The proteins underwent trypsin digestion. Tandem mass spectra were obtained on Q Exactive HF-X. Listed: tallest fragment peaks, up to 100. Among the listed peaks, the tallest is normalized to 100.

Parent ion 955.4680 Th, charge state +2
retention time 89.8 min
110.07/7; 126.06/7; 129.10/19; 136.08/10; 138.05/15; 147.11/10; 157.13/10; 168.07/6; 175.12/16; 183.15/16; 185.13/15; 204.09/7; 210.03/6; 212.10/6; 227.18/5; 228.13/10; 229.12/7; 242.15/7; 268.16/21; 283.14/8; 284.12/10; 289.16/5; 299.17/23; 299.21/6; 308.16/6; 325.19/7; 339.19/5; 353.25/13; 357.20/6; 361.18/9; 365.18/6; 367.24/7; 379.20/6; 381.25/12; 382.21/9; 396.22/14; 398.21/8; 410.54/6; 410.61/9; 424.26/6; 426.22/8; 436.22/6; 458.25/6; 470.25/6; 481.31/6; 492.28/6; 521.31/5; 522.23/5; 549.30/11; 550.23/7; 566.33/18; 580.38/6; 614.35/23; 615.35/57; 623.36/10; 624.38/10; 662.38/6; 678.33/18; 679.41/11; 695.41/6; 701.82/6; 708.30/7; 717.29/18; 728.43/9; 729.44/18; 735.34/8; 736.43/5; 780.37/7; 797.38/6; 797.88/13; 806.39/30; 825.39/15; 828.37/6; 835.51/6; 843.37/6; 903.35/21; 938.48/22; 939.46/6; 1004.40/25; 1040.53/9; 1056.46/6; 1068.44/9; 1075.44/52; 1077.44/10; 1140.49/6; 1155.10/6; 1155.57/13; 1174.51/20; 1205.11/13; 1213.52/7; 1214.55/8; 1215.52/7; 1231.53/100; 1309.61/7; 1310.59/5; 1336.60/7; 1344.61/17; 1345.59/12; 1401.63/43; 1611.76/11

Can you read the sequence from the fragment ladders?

The precursor is at m/z 955.4680, its charge is 2+, and its neutral mass is 1908.921 Da.

y ladder from the C-terminus, baseline water + proton = 19.018:
y1 175.12: +156.10 = R
y2 289.16: +114.04 = N
y3 426.22: +137.06 = H
y5 717.29: +291.07 = a gap consistent with C(+57.02) + M
y? 903.35: +186.06 = a gap consistent with W, or A + D, or E + G
y? 1004.40: +101.05 = T
y? 1075.44: +71.04 = A
y? 1174.51: +99.07 = V
y? 1231.53: +57.02 = G
y? 1344.61: +113.08 = L/I
y? 1401.63: +57.02 = G
y? 1611.76: +210.13 = a gap consistent with L/I + P
Final y -> MH+: 298.17 = an unassigned stretch

b ions read from the N-terminal end; the starting point is a proton (1.007):
b2 185.13: +184.12 = a gap consistent with A + L/I
b3 299.17: +114.04 = N
b4 396.22: +97.05 = P
b6 566.33: +170.11 = a gap consistent with A + V, or G + L/I
b7 679.41: +113.08 = L/I
b8 736.43: +57.02 = G
b9 835.51: +99.08 = V

Across the two ladders, b 396.22 to the complement of y 1401.63: 113.09 = L/I

Reading, N- to C-terminus: [184.12 Da]NPLGLGVAT[186.06 Da][291.07 Da]HNR (unresolved stretches are given as masses). Each L may be isoleucine.

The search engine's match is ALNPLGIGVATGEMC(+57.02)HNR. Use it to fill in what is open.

184.12 = AL (calculated 184.121)
186.06 = GE (calculated 186.064)
291.07 = MC(+57.02) (calculated 291.071)
Its calculated mass is 1908.930 Da, and the precursor gives 1908.921.

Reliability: 99%
Identified fragments: 175.12 = y1, 289.16 = y2, 426.22 = y3, 717.29 = y5, 903.35 = y7, 1004.40 = y8, 1075.44 = y9, 1174.51 = y10, 1231.53 = y11, 1344.61 = y12, 1401.63 = y13, 1611.76 = y15, 806.39 = y15++, 185.13 = b2, 299.17 = b3, 396.22 = b4, 566.33 = b6, 679.41 = b7, 736.43 = b8, 835.51 = b9, 1213.52 = y11-H2O, 797.38 = y15-H2O++, 797.88 = y15-NH3++, 379.20 = b4-NH3, 492.28 = b5-NH3, 549.30 = b6-NH3, 662.38 = b7-NH3, 157.13 = a2, 212.10 = internal NP, 228.13 = internal LN, 268.16 = internal PLG, 325.19 = internal LNP, 381.25 = internal PLGI, 382.21 = internal NPLG, 110.07 = Imm-H